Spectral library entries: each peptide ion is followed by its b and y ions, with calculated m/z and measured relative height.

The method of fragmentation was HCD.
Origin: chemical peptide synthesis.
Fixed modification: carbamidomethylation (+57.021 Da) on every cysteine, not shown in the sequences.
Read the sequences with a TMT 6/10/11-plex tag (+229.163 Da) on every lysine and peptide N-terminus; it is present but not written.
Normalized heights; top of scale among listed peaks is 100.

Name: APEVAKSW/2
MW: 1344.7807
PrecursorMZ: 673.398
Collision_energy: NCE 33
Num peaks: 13
301.207 100 b1
398.260 1 b2
523.298 12 y7²⁺
527.303 11 b3
527.837 23 b6²⁺
571.353 19 b7²⁺
626.371 8 b4
649.387 9 y3
697.408 5 b5
720.424 11 y4
819.493 9 y5
948.535 2 y6
1045.588 55 y7

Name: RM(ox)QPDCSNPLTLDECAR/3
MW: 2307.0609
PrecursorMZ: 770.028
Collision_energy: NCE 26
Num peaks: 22
175.119 6 y1
331.186 5 b3²⁺
406.187 7 y3
437.226 100 b5²⁺
517.241 4 b6²⁺
535.229 29 y4
537.766 17 y9²⁺
560.758 6 b7²⁺
617.779 43 b8²⁺
650.256 6 y5
666.305 7 b9²⁺
722.847 29 b10²⁺
763.340 9 y6
773.371 12 b11²⁺
829.913 5 b12²⁺
864.388 28 y7
887.427 31 b13²⁺
951.948 5 b14²⁺
977.472 5 y8
1074.525 21 y9
1234.551 5 b8
1435.630 15 y12

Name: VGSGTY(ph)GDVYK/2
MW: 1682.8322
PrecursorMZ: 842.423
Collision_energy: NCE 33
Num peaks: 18
329.239 98 b1
376.276 81 y1
386.260 39 b2
473.292 43 b3
530.314 20 b4
539.339 49 y2
631.361 15 b5
638.407 100 y3
753.434 9 y4
810.456 20 y5
1046.439 50 b8
1053.486 9 y6
1145.508 14 b9
1154.533 8 y7
1211.555 18 y8
1298.587 12 y9
1308.571 13 b10
1355.608 35 y10

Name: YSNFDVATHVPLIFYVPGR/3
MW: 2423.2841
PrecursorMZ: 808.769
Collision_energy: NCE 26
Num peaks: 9
632.812 60 b9²⁺
682.346 85 b10²⁺
738.393 5 y6
787.414 5 b12²⁺
856.404 10 b5
1026.509 5 b7
1061.614 100 y9
1127.557 15 b8
1160.683 10 y10

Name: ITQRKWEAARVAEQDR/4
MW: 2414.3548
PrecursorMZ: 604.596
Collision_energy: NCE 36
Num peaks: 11
175.119 100 y1
343.254 5 b1
418.204 10 y3
508.268 24 y9²⁺
563.307 5 y12³⁺
567.010 10 b10³⁺
618.284 10 y5
666.727 10 b13³⁺
700.924 10 b7²⁺
717.353 14 y6
747.755 86 b15³⁺

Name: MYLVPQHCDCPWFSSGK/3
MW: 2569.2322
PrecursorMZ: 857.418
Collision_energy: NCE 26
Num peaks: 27
361.211 8 b1
376.276 21 y1
433.297 11 y2
519.284 4 y7²⁺
520.329 18 y3
524.274 13 b2
549.802 11 b7²⁺
599.300 3 y8²⁺
607.361 50 y4
629.817 6 b8²⁺
637.358 45 b3
687.331 24 b9²⁺
736.427 100 b4
754.430 38 y5
767.346 17 b10²⁺
805.358 13 y11²⁺
833.479 5 b5
908.912 7 b12²⁺
917.914 12 y13²⁺
940.509 15 y6
961.538 30 b6
982.446 5 b13²⁺
1037.562 55 y7
1098.597 9 b7
1197.592 15 y8
1312.619 14 y9
1472.650 10 y10

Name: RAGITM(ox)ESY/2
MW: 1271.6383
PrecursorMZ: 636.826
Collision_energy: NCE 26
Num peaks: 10
182.081 25 y1
269.113 36 y2
386.271 6 b1
438.252 17 b6²⁺
502.773 95 b7²⁺
546.289 100 b8²⁺
627.414 14 b4
728.462 9 b5
875.497 8 b6
1004.540 18 b7

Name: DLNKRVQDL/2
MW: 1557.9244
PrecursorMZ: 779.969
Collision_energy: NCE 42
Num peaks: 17
132.102 3 y1
345.197 100 b1
375.187 2 y3
458.281 26 b2
465.295 7 b4²⁺
494.311 5 y6²⁺
543.345 27 b5²⁺
551.333 32 y7²⁺
572.324 24 b3
592.879 6 b6²⁺
607.875 39 y8²⁺
630.357 9 y5
656.909 20 b7²⁺
714.422 42 b8²⁺
987.615 5 y6
1101.658 14 y7
1214.742 23 y8

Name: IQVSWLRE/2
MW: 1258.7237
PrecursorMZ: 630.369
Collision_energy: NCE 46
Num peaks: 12
148.060 4 y1
304.162 12 y2
343.254 66 b1
417.246 13 y3
471.313 100 b2
570.381 53 b3
603.325 10 y4
657.413 94 b4
690.357 14 y5
789.425 15 y6
843.493 16 b5
917.484 18 y7

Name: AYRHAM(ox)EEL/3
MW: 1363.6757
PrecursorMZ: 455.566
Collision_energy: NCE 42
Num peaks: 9
132.102 46 y1
301.207 12 b1
310.690 32 b3²⁺
379.219 88 b4²⁺
414.738 100 b5²⁺
464.271 11 b2
488.255 21 b6²⁺
552.777 6 b7²⁺
620.372 20 b3